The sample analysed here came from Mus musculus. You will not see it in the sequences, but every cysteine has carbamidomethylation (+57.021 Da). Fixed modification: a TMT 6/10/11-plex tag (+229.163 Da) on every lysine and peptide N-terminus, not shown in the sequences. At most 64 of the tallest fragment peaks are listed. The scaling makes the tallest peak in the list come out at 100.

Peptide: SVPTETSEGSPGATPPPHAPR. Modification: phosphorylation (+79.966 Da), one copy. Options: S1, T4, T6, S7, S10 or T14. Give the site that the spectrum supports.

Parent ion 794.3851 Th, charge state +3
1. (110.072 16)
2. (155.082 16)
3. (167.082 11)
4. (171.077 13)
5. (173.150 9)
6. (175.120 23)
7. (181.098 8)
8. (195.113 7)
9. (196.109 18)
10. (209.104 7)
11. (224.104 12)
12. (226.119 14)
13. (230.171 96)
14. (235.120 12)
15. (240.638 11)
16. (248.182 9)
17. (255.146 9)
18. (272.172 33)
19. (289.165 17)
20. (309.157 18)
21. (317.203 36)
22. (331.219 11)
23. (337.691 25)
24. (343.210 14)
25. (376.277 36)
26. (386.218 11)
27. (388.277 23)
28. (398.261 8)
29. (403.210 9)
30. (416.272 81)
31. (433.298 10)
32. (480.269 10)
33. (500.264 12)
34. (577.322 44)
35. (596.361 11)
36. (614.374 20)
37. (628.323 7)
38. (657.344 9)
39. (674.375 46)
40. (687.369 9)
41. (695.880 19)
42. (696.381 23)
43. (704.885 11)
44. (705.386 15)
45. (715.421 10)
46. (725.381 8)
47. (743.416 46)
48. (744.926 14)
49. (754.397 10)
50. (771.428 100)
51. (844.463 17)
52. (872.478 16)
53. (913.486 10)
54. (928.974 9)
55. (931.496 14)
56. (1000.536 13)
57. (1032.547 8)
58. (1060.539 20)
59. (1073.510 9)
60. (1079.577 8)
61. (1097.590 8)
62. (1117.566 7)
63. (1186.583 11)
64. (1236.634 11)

Ion evidence (b7 at 931.496, b8 at 1060.539 and b9 at 1117.566) fits S10, not S7. Agreement with b6 at 844.463, b7 at 931.496 and b8 at 1060.539 is found for S10 but not for T6. y8 at 872.478, y10 at 1000.536 and y11 at 1097.590 can be explained by S10 but not by T14. Site = S10; peptide = SVPTETSEGS(ph)PGATPPPHAPR.

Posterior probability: 99%
Assigned peaks:
110.072 imm. H
155.082 int PG
175.120 y1
195.113 int PP
209.104 int HA
226.119 int PGA
230.171 cleaved tag
235.120 int PH
240.638 y4(2+)
255.146 y2-17
272.172 y2
289.165 y5(2+)
317.203 b1
337.691 y6(2+)
343.210 y3
386.218 y7(2+)
388.277 a2
398.261 b2-18
403.210 int PPHA
416.272 b2
480.269 y4
500.264 int PPPHA
577.322 y5
596.361 b4-18
614.374 b4
657.344 y6-17
674.375 y6
715.421 a5
743.416 b5
754.397 y7-17
771.428 y7
844.463 b6
872.478 y8
913.486 b7-18
931.496 b7
1000.536 y10
1032.547 a8
1060.539 b8
1079.577 y11-18
1097.590 y11
1117.566 b9
1186.583 b10-98